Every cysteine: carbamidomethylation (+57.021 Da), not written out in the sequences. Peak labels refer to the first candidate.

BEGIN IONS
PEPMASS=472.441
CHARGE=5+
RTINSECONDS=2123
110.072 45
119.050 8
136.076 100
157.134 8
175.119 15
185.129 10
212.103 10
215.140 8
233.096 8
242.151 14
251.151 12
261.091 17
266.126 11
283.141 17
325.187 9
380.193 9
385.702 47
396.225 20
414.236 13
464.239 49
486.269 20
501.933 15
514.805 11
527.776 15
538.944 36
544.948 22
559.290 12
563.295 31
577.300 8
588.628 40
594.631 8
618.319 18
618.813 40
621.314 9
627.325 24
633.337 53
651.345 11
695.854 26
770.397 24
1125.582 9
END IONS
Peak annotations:
  175.119 y1+
  651.345 y5+
  594.631 y16+++
  185.129 b2+
  242.151 b3+
  414.236 b5+
  577.300 b6+
  486.269 y4-H2O+
  633.337 y5-H2O+
  770.397 y6-H2O+
  385.702 y6-H2O++
  527.776 y10-H2O++
  1125.582 y11-H2O+
  563.295 y11-H2O++
  627.325 y12-H2O++
  695.854 y13-H2O++
  396.225 b5-H2O+
  559.290 b6-H2O+
  157.134 a2+
  233.096 int(ME-CO)
  251.151 int(IH)
  261.091 int(ME)
  266.126 int(HQ)
  380.193 int(EIH)
  110.072 imm(H)
  136.076 imm(Y)
Best hit: LAGATYMEIHQAGGGIHFTVER
Conf.: strong
Lower-ranked matches: none close
Bonds covered: 6 of 21
Protein match: Probable imidazolonepropionase (AMDHD1, Q96NU7)
Organism: Homo sapiens
Observed mass: 2357.169 Da
Residues whose order the peaks leave open: L1-A2, A4-T5, M7-H17, F18-E21

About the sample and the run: Biological source: Homo sapiens. The digesting enzyme was trypsin. The peptide ions were fragmented by HCD.